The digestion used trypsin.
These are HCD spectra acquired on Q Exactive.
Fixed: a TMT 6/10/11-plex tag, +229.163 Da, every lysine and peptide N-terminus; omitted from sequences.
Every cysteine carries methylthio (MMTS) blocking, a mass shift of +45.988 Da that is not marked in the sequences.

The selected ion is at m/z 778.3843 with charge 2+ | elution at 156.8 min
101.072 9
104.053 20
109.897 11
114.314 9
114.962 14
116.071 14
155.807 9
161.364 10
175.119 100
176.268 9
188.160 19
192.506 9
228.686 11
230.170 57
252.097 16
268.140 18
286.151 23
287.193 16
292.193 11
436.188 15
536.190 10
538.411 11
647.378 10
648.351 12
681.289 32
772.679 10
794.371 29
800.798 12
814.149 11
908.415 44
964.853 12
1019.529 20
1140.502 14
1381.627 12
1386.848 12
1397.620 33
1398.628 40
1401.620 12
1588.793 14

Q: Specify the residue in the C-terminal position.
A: Arginine [R].

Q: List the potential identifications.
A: GCTGSLNMTLQR
Est. probability: 99%
Other possibilities: n/a

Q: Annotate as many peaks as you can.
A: 101.072 imm Q, 104.053 imm M, 175.119 y1, 230.170 whole tag, 286.151 y2-NH3, 287.193 b1, 436.188 b2, 648.351 y5, 681.289 b5, 794.371 b6, 908.415 b7, 1019.529 y9, 1140.502 b9

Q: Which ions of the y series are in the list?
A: y1, y5 and y9.

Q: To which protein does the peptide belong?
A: PDZ and LIM domain 5 (PDLIM5, A0A5F9CH65), residues 130 to 141.

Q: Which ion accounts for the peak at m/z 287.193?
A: Peak at m/z 287.193, assigned b1: the first residue (G), charge 1+.